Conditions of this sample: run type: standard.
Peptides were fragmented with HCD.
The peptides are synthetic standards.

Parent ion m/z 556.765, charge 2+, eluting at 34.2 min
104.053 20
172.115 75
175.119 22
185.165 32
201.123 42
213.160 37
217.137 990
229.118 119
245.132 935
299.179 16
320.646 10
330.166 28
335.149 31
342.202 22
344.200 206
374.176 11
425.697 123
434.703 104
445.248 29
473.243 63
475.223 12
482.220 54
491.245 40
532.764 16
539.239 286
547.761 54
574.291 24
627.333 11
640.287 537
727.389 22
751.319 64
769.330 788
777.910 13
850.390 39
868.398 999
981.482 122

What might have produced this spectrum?
MLVETGFC[+57.0215]R
Probability correct: 99%

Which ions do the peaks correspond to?
175.119 -> y1+, 335.149 -> y2+, 482.220 -> y3+, 539.239 -> y4+, 640.287 -> y5+, 320.646 -> y5++, 769.330 -> y6+, 868.398 -> y7+, 434.703 -> y7++, 981.482 -> y8+, 491.245 -> y8++, 245.132 -> b2+, 344.200 -> b3+, 473.243 -> b4+, 574.291 -> b5+, 751.319 -> y6-H2O+, 850.390 -> y7-H2O+, 425.697 -> y7-H2O++, 217.137 -> a2+, 445.248 -> a4+, 547.761 -> precursor-H2O++, 185.165 -> int. LV-CO, 201.123 -> int. VE-CO, 213.160 -> int. LV, 229.118 -> int. VE, 330.166 -> int. VET, 342.202 -> int. LVE, 104.053 -> imm M